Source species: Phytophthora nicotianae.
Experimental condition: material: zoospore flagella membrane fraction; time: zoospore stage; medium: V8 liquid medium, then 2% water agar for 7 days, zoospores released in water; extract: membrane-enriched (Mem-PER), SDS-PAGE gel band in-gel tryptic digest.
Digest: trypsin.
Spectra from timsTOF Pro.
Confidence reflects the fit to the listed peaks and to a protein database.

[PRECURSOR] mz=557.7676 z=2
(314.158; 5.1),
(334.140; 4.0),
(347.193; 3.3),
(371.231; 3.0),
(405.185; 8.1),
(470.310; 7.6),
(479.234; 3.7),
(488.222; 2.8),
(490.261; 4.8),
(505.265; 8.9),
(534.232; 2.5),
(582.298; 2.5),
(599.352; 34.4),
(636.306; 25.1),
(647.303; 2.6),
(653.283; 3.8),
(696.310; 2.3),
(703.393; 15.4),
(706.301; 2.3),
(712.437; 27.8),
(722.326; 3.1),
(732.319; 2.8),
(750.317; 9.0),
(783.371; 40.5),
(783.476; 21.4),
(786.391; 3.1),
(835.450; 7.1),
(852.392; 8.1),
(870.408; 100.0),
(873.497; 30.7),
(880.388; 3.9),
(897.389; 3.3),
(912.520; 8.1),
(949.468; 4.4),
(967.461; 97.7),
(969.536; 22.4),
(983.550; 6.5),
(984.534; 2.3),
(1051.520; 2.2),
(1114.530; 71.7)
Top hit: FPSFMSAEAK
Assignment confidence: 99%
Modifications: none; Elemental formula: C51H75N11O15S; Calculated mass: 1113.5165 Da; Observed mass: 1113.521 Da; Residues whose order the peaks leave open: S6-A7, A9-K10
Identified fragments: 347.193 (y3); 505.265 (y5); 636.306 (y6); 783.371 (y7); 870.408 (y8); 967.461 (y9); 479.234 (b4); 897.389 (b8); 852.392 (y8-18); 1114.530 (p)